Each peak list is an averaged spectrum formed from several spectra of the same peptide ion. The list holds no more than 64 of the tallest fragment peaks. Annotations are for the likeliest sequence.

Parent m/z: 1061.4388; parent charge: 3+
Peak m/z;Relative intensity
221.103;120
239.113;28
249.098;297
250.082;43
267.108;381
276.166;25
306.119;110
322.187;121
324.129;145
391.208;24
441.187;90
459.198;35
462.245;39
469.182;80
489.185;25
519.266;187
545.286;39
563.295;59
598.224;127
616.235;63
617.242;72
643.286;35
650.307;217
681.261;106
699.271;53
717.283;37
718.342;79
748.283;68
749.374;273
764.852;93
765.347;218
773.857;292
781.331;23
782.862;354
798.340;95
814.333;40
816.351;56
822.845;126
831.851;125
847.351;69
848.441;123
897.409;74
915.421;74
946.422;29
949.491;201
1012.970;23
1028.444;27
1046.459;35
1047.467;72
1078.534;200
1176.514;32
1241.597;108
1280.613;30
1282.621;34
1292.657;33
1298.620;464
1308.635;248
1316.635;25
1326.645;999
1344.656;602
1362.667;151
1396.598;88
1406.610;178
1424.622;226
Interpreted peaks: int(EHG-H2O) (306.119); y2 (322.187); int(EHG) (324.129); y3-H3PO4 (391.208); y4-H3PO4 (462.245); y3 (489.185); y5-H3PO4 (519.266); y5 (617.242); y6-H3PO4 (650.307); y13-H3PO4^2+ (718.342); y6 (748.283); y7-H3PO4 (749.374); y14-H3PO4^2+ (782.862); y14-H2O^2+ (822.845); y14^2+ (831.851); y7 (847.351); y8-H3PO4 (848.441); y8 (946.422); y9-H3PO4 (949.491); y9 (1047.467); y10-H3PO4 (1078.534); y10 (1176.514); y11-H3PO4 (1241.597); y12-H3PO4 (1298.620); y12 (1396.598)
Leading candidate: VS[+79.9663]VSEIY[+79.9663]QYYKEHGYETVVMGAS[+79.9663]FR (confidence 0.15); else VSVS[+79.9663]EIY[+79.9663]QYYKEHGYETVVMGAS[+79.9663]FR (confidence 0.15); else VS[+79.9663]VS[+79.9663]EIYQYYKEHGYETVVMGAS[+79.9663]FR (confidence 0.15); else VS[+79.9663]VSEIYQY[+79.9663]YKEHGYETVVMGAS[+79.9663]FR (confidence 0.10)
Localization is not certain.

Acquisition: This sample is of Escherichia coli origin. Fragmentation type: HCD.